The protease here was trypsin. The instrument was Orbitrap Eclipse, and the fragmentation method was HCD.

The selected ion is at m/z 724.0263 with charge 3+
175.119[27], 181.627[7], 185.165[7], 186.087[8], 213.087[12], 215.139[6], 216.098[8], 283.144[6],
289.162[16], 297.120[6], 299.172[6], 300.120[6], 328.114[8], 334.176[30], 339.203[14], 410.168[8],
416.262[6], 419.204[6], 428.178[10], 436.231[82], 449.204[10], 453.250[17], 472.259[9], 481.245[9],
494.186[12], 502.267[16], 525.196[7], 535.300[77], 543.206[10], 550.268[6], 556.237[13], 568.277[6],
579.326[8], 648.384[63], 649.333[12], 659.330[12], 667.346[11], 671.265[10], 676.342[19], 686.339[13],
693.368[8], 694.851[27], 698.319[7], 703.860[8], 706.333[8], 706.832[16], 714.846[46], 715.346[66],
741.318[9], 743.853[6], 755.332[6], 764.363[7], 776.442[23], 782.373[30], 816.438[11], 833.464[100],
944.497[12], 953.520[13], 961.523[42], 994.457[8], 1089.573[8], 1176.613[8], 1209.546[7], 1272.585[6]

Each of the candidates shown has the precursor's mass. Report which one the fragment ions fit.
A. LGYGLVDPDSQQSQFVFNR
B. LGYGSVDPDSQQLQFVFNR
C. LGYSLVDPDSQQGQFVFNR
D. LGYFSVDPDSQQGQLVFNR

The answer is D. Matched ions (b and y): 5 for A, 5 for B, 5 for C and 18 for D.

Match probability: 99%
Fragment annotation:
175.119,y1
186.087,int. QG
213.087,int. DP
216.098,int. SQ
289.162,y2
299.172,int. GQL
300.120,int. PDS
328.114,int. DPD
334.176,b3
419.204,y3-17
428.178,int. PDSQ
436.231,y3
449.204,int. FSVD
453.250,a4
481.245,b4
535.300,y4
550.268,b5-18
556.237,int. PDSQQ
568.277,b5
648.384,y5
649.333,b6-18
667.346,b6
686.339,y12-17(2+)
694.851,y12(2+)
743.853,y13-17(2+)
764.363,b7-18
776.442,y6
782.373,b7
816.438,y7-17
833.464,y7
944.497,y8-17
961.523,y8
994.457,b9
1089.573,y9
1176.613,y10
1209.546,b11